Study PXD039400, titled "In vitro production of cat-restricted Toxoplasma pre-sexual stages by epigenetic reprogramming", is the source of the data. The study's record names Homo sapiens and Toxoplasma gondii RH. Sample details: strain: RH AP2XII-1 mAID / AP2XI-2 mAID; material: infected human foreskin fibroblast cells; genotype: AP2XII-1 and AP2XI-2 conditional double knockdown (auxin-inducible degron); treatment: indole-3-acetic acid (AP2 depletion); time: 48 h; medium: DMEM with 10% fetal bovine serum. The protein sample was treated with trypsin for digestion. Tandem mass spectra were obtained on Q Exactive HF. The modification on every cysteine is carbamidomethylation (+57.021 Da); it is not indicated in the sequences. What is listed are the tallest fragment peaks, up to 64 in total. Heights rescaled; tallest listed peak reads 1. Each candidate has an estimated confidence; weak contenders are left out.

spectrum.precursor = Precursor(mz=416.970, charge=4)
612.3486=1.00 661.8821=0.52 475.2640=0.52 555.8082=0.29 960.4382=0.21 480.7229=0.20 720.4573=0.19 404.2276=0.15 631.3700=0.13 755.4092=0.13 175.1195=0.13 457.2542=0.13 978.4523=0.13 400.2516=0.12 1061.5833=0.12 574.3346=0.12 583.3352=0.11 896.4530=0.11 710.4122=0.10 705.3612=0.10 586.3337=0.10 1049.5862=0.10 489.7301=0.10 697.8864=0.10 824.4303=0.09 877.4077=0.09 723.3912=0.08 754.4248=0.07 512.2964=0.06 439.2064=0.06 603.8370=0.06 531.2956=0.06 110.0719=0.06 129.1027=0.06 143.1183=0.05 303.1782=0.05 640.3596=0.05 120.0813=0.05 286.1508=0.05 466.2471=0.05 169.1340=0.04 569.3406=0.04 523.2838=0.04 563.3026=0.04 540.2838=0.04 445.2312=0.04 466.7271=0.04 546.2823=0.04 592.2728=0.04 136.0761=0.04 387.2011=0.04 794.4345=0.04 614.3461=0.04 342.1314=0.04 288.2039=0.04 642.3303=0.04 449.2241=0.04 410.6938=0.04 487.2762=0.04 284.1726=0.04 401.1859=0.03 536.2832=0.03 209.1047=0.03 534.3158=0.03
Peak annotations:
175.1195,y1+ +R
303.1782,y2+ +Q
404.2276,y3+ +T
475.2640,y4+ +A
574.3346,y5+ +V
209.1047,b2+ +AH
445.2312,b4+ +VH
592.2728,b5+ +M(ox)
705.3612,b6+ +L
410.6938,b7++ +N(deam)
877.4077,b8+ +G
439.2064,b8++
978.4523,b9+ +T
489.7301,b9++
546.2823,b10++ +L
286.1508,y2-NH3+
387.2011,y3-NH3+
457.2542,y4-H2O+
960.4382,b9-H2O+
480.7229,b9-H2O++
110.0719,Imm-H
Sequence: AHVHM(ox)LN(deam)GTLVATQR
Match probability: 98%
Modifications: oxidation on M5 and deamidation on N7
Molecular formula: C70H117N23O22S
Theoretical neutral mass: 1663.8464 Da
Bonds covered: 12 of 14
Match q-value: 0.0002
Taxon: Toxoplasma gondii